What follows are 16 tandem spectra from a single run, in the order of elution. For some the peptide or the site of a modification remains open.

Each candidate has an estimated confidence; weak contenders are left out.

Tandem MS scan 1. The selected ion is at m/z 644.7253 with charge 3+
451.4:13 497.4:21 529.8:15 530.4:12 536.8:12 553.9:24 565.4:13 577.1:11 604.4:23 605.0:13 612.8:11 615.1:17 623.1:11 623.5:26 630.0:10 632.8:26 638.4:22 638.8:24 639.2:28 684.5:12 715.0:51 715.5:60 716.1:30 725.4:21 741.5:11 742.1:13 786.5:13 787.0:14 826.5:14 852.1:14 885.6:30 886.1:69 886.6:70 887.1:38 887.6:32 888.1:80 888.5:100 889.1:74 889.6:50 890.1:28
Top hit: (+304.21)-AK(+304.21)GQLTC(+57.02)NK(+304.21)
Conf.: very likely, 90%
Mods: a TMTpro tag on the N-terminus, a TMTpro tag on K2, carbamidomethylation on C7 and a TMTpro tag on K9 | Elemental formula: C65[13C]21H149N17[15N]6O23S
Peaks accounted for: [(451.4, "y1"), (497.4, "b4^2"), (553.9, "b5^2 or y7-H2O^2"), (565.4, "y2"), (604.4, "b6^2"), (638.8, "parent-H2O^3"), (684.5, "b7^2"), (725.4, "y3"), (741.5, "b8^2"), (826.5, "y4")]

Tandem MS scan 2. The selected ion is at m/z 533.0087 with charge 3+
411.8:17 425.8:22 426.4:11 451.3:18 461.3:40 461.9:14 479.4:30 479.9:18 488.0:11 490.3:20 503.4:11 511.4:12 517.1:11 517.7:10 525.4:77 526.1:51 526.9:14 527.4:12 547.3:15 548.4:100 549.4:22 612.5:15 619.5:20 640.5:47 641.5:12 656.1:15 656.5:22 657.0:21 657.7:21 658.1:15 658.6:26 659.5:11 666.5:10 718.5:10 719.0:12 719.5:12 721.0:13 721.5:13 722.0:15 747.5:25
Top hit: (+304.21)-VVHPLAQPK(+304.21)
Conf.: near certain, 99%
Mods: a TMTpro tag on the N-terminus and a TMTpro tag on K9 | Elemental formula: C62[13C]14H127N15[15N]4O17
Peaks accounted for: [(425.8, "b5^2"), (451.3, "y1"), (461.3, "b6^2"), (479.4, "y6^2"), (503.4, "b2"), (525.4, "b7^2"), (548.4, "y2"), (549.4, "y2 iso1"), (612.5, "a3"), (640.5, "b3"), (641.5, "b3 iso1"), (747.5, "y4")]

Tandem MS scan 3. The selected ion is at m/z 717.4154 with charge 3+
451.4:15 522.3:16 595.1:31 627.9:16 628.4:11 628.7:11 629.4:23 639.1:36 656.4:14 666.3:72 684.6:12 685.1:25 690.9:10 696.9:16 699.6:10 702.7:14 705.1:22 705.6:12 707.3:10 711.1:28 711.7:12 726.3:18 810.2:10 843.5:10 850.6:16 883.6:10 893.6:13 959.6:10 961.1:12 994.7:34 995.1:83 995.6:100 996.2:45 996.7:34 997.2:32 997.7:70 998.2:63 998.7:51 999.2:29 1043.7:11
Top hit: (+304.21)-C(+57.02)QNSVTIC(+57.02)K(+304.21)K(+304.21)
Conf.: very likely, 90%
Mods: a TMTpro tag on the N-terminus, carbamidomethylation on C1, carbamidomethylation on C8, a TMTpro tag on K9 and a TMTpro tag on K10 | Elemental formula: C73[13C]21H163N19[15N]6O26S2
Peaks accounted for: [(451.4, "y1"), (522.3, "y3^2"), (629.4, "y5^2"), (707.3, "b3"), (711.7, "parent-H2O^3"), (843.5, "y9^2"), (850.6, "b9^2"), (883.6, "y2"), (893.6, "b5"), (994.7, "b6"), (1043.7, "y3")]

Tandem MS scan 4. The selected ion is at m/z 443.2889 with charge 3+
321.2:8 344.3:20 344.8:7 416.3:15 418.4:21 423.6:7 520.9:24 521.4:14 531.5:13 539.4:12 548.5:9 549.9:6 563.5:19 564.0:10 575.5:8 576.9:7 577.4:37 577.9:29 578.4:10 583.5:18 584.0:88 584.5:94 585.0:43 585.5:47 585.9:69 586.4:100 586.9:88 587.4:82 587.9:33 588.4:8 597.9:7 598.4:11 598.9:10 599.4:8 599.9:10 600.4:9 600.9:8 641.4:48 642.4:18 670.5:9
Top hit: (+304.21)-LLRPQQLR
Conf.: very likely, 85%
Alternative assignments: other (long shot, 15%)
Mods: a TMTpro tag on the N-terminus | Elemental formula: C53[13C]7H107N17[15N]2O14
Peaks accounted for: [(321.2, "y5^2"), (344.3, "b3^2"), (416.3, "y3"), (418.4, "b1"), (520.9, "b6^2"), (531.5, "b2"), (577.4, "b7^2"), (641.4, "y5"), (642.4, "y5 iso1"), (670.5, "b3-NH3")]

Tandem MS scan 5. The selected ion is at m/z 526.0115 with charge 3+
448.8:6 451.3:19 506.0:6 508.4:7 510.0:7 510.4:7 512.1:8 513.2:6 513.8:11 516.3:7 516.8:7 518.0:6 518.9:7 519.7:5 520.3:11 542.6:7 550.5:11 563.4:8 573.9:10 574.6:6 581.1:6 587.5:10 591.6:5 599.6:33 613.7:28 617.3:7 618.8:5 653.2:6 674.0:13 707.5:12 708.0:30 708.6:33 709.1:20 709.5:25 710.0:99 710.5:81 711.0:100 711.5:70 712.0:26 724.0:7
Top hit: unassigned

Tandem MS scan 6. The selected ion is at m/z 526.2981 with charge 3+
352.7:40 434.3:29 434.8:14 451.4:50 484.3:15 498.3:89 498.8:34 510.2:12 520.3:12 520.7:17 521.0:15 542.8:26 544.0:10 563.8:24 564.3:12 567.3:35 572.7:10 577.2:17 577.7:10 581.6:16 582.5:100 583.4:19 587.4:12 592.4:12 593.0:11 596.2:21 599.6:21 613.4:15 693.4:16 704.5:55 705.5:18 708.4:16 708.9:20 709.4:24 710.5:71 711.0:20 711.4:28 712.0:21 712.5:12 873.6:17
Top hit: (+304.21)-VYHYQMK(+304.21)
Conf.: near certain, 99%
Mods: a TMTpro tag on the N-terminus and a TMTpro tag on K7 | Elemental formula: C61[13C]14H115N13[15N]4O17S | From protein: Endothelial lipase (LIPG, F6QUF1) | Protein's organism: Macaca mulatta
Peaks accounted for: [(352.7, "b3^2"), (434.3, "b4^2 or y1-NH3"), (451.4, "y1"), (498.3, "b5^2"), (520.7, "parent-H2O^3"), (563.8, "b6^2"), (567.3, "b2"), (582.5, "y2"), (583.4, "y2 iso1"), (587.4, "y6^2"), (693.4, "y3-NH3"), (704.5, "b3"), (705.5, "b3 iso1"), (710.5, "y3"), (873.6, "y4")]

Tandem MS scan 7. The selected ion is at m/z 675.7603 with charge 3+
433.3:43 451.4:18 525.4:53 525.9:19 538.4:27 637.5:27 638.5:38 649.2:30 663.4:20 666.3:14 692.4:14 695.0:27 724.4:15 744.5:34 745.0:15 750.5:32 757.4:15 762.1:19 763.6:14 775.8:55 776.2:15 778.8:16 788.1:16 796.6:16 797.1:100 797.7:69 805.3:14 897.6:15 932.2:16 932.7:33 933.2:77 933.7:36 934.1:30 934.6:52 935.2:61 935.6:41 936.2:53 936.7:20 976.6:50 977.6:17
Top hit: (+304.21)-QPSK(+304.21)PEIVSK(+304.21)
Conf.: likely, 80%
Alternative assignments: other (long shot, 20%)
Peaks accounted for: [(433.3, "b1"), (451.4, "y1"), (525.4, "b4^2"), (538.4, "y2"), (637.5, "y3"), (638.5, "b6^2"), (695.0, "b7^2"), (744.5, "b8^2"), (750.5, "y4"), (788.1, "b9^2 or y9-H2O^2"), (797.1, "y9^2"), (976.6, "y6"), (977.6, "y6 iso1")]

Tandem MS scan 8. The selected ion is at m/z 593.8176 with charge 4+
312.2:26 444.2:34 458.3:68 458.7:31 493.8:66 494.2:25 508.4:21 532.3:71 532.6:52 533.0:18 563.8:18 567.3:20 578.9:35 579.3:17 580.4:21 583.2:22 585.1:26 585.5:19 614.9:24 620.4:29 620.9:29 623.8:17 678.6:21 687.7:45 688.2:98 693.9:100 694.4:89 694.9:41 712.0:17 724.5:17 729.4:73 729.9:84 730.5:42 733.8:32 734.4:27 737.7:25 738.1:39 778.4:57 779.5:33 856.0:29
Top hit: (+304.21)-QVMDHAFLLLSSEREHR
Conf.: near certain, 99%
Mods: a TMTpro tag on the N-terminus | Elemental formula: C97[13C]7H167N29[15N]2O30S
Peaks accounted for: [(312.2, "y2"), (458.3, "b5^2"), (493.8, "b6^2"), (532.3, "b2"), (563.8, "y9^2"), (567.3, "b7^2"), (579.3, "y4-H2O"), (580.4, "y4-NH3"), (620.4, "y10^2"), (623.8, "b8^2"), (693.9, "y11^2"), (729.4, "y12^2"), (778.4, "b4"), (779.5, "b4 iso1")]

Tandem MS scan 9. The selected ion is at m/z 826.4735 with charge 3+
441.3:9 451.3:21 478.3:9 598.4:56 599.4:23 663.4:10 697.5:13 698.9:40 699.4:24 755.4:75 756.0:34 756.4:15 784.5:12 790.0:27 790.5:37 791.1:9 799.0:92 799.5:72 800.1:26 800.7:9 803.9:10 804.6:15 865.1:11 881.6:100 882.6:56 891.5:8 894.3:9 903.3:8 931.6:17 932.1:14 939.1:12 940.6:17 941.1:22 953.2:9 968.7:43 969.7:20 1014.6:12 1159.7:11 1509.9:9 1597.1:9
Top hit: (+304.21)-HRLEDIEQALSPSVFK(+304.21)
Conf.: near certain, 99%
Mods: a TMTpro tag on the N-terminus and a TMTpro tag on K16 | Elemental formula: C99[13C]14H183N25[15N]4O32
Peaks accounted for: [(441.3, "y5^2"), (451.3, "y1"), (478.3, "b5^2"), (598.4, "y2 or b2"), (663.4, "b8^2"), (697.5, "y3"), (698.9, "b9^2"), (755.4, "b10^2"), (784.5, "y4"), (790.0, "b11-H2O^2"), (799.0, "b11^2"), (881.6, "y5"), (882.6, "y5 iso1"), (931.6, "b14-H2O^2 or y14-H2O^2"), (940.6, "b14^2 or y14^2"), (968.7, "y6"), (969.7, "y6 iso1"), (1509.9, "b10")]

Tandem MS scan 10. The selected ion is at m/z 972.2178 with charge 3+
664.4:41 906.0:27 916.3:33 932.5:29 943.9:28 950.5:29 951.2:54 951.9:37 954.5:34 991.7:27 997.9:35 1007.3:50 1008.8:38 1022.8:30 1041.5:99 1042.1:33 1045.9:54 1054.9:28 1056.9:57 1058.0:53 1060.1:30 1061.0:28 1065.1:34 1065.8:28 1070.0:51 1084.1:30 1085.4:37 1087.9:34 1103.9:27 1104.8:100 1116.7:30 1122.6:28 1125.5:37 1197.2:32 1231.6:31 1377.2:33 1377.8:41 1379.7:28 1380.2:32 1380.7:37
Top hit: (+304.21)-DGNVLLQEMQIQHPTASLIAK(+304.21)
Conf.: very likely, 90%
Mods: a TMTpro tag on the N-terminus and a TMTpro tag on K21 | Elemental formula: C116[13C]14H218N30[15N]4O38S
Peaks accounted for: [(906.0, "b13^2"), (916.3, "b6"), (954.5, "b14^2"), (1007.3, "y7"), (1056.9, "y16^2"), (1084.1, "b17^2"), (1103.9, "y17-H2O^2"), (1104.8, "y8"), (1197.2, "b19^2")]

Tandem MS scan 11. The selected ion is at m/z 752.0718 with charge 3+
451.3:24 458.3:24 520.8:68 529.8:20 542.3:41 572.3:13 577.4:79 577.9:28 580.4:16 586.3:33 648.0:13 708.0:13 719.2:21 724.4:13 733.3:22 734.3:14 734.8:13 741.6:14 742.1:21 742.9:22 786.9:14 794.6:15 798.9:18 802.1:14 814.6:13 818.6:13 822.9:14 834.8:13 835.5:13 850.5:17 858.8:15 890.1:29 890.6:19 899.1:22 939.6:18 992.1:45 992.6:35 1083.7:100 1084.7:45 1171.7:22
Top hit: no peptide assigned

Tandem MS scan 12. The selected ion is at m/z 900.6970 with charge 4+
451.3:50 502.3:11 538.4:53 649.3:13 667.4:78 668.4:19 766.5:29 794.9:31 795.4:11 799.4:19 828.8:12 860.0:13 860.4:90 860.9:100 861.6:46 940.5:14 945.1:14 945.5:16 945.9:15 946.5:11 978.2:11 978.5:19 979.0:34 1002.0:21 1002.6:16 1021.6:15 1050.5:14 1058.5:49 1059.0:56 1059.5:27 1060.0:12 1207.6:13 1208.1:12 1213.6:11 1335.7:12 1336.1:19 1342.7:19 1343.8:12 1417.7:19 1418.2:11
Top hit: none found

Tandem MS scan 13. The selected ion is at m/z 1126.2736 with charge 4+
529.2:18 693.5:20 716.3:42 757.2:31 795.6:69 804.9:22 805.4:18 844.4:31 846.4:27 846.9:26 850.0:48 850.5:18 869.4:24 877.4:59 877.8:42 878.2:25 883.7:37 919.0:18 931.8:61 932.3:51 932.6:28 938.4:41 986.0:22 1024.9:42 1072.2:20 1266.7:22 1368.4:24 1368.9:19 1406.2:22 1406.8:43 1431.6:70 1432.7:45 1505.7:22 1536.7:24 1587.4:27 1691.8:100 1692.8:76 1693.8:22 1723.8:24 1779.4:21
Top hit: (+304.21)-SPGFHVQSWYDEVK(+304.21)DYTYPYPSEC(+57.02)NPWC(+57.02)PER
Conf.: very likely, 90%
Mods: a TMTpro tag on the N-terminus, a TMTpro tag on K14, carbamidomethylation on C24 and carbamidomethylation on C28 | Elemental formula: C193[13C]14H287N45[15N]4O60S2
Peaks accounted for: [(693.5, "b4"), (716.3, "y11^2"), (795.6, "b15^3"), (804.9, "b11^2"), (844.4, "y6"), (846.4, "y13^2"), (850.0, "b16^3"), (869.4, "b12^2"), (919.0, "b13^2"), (1024.9, "b20^3"), (1368.4, "b28^3"), (1406.2, "b18^2"), (1431.6, "y11"), (1432.7, "y11 iso1"), (1536.7, "b20^2"), (1691.8, "y13"), (1692.8, "y13 iso1")]

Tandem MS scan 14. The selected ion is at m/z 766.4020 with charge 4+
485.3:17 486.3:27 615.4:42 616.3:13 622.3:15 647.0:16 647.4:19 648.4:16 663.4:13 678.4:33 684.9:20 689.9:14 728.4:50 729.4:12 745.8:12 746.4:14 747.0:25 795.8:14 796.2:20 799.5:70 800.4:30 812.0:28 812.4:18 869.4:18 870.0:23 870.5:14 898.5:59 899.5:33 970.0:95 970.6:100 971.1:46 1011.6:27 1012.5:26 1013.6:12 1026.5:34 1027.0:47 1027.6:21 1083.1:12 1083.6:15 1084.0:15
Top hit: (+304.21)-MLEGPHYYTILDSGGIIVAIEHSSR
Conf.: very likely, 90%
Mods: a TMTpro tag on the N-terminus | Elemental formula: C131[13C]7H217N33[15N]2O41S
Peaks accounted for: [(485.3, "b6^2"), (486.3, "y4"), (615.4, "y5"), (616.3, "y5 iso1"), (663.4, "y13^2"), (678.4, "b3"), (728.4, "y6"), (729.4, "y6 iso1"), (799.5, "y7"), (800.4, "y7 iso1"), (812.0, "b11^2"), (869.4, "b12^2"), (898.5, "y8"), (899.5, "y8 iso1"), (970.0, "b15^2"), (1011.6, "y9"), (1026.5, "b16^2"), (1083.1, "b17^2")]

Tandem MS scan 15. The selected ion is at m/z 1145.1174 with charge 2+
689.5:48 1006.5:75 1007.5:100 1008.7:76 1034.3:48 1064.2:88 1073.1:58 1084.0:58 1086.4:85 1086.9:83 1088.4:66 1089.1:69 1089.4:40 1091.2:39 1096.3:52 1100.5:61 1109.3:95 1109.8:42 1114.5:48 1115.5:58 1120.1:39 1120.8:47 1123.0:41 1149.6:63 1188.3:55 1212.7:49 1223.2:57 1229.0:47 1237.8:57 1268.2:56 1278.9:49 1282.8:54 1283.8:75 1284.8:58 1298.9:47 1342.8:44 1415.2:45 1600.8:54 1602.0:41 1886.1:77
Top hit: none found

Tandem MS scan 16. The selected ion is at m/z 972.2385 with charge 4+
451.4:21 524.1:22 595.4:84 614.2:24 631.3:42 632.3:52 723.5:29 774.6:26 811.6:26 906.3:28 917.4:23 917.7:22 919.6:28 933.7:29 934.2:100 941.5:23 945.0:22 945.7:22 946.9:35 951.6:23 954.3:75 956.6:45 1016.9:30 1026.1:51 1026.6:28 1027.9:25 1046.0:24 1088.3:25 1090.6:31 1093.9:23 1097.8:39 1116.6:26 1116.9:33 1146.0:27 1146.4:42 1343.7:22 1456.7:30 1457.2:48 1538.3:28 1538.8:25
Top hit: no peptide assigned

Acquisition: Organism of origin: Macaca mulatta. Seminal fluid proteins digested on S-Trap micro with trypsin, labelled with TMTpro 18-plex in two plexes with pooled references; 2D reversed-phase fractionation (20 fractions), 140-min LC, Orbitrap Fusion SPS-MS3. The sample: run type: fraction series; material: seminal fluid; mixed conditions: pre-THC, moderate THC, heavy THC and post-discontinuation samples plus pooled reference. The peptides result from digestion with trypsin. Instrument for these spectra: Orbitrap Fusion. Fragment m/z values are accurate only to about 0.5.